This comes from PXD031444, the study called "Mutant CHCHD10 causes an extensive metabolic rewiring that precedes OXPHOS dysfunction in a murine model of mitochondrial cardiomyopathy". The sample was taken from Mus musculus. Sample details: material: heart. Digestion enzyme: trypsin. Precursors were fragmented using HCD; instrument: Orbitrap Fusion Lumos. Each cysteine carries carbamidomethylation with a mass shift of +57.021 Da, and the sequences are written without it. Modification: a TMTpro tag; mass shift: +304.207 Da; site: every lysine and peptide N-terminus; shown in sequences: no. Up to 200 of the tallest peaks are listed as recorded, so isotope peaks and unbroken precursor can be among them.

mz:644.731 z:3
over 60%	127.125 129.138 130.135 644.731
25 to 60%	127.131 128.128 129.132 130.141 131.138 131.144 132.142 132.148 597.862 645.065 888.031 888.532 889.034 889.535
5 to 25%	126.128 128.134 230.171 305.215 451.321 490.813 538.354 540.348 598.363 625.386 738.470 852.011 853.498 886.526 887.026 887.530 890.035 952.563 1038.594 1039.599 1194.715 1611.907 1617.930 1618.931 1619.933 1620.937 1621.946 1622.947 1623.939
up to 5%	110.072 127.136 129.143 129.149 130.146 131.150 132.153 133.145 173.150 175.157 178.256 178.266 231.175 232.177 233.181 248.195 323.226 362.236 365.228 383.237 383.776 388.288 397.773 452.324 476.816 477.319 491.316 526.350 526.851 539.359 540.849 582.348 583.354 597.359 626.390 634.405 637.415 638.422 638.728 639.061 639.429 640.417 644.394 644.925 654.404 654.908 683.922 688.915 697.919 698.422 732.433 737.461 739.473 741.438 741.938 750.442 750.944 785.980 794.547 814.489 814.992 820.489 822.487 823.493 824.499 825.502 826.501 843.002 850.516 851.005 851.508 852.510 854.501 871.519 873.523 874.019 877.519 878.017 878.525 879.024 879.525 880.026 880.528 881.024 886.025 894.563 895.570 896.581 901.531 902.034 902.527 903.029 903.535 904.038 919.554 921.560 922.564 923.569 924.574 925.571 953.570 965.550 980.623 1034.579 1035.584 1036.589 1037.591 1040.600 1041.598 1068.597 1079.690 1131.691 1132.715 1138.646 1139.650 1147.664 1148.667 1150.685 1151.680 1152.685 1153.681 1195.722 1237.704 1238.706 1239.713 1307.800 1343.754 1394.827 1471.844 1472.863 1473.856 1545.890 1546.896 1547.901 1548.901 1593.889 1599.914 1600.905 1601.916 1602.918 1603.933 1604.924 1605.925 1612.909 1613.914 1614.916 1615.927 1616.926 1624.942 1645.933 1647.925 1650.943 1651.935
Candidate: GKWVDLSSK
Chance of being right: 0.99
Lower-ranked matches: none in contention
Modifications: only the fixed ones | Intensity explained: 64% | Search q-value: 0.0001 | Protein match: Myosin-binding protein C, cardiac-type (Mybpc3, O70468) | Neutral mass: 1931.171 Da
Peak labels:
ion	m/z
y1	451.321
y2	538.354
y3	625.386
y4	738.470
y5	853.498
y6	952.563
y7	1138.646
y8 2+	785.980
b1	362.236
b2	794.547
b2 2+	397.773
b3	980.623
b3 2+	490.813
b4	1079.690
b4 2+	540.348
b5	1194.715
b5 2+	597.862
b6	1307.800
b6 2+	654.404
b7	1394.827
b7 2+	697.919
b8 2+	741.438
b7-H2O 2+	688.915
b8-H2O 2+	732.433
p-H2O 3+	638.728
p 3+	644.731
intact tag	305.215
reporter ion	126.128
reporter ion	127.125
reporter ion	127.131
reporter ion	127.136
reporter ion	128.128
reporter ion	128.134
reporter ion	129.132
reporter ion	129.138
reporter ion	129.143
reporter ion	130.135
reporter ion	130.141
reporter ion	130.146
reporter ion	131.138
reporter ion	131.144
reporter ion	131.150
reporter ion	132.142
reporter ion	132.148
reporter ion	132.153
reporter ion	133.145
y1 M+1	452.324
b3 2+ M+1	491.316
y2 M+1	539.359
b4 2+ M+1	540.849
b5 2+ M+1	598.363
y3 M+1	626.390
p-H2O 3+ M+1	639.061
p 3+ M+1	645.065
b6 2+ M+1	654.908
b7 2+ M+1	698.422
y4 M+1	739.473
b8 2+ M+1	741.938
y5 M+1	854.501
y6 M+1	953.570
y7 M+1	1139.650
b5 M+1	1195.722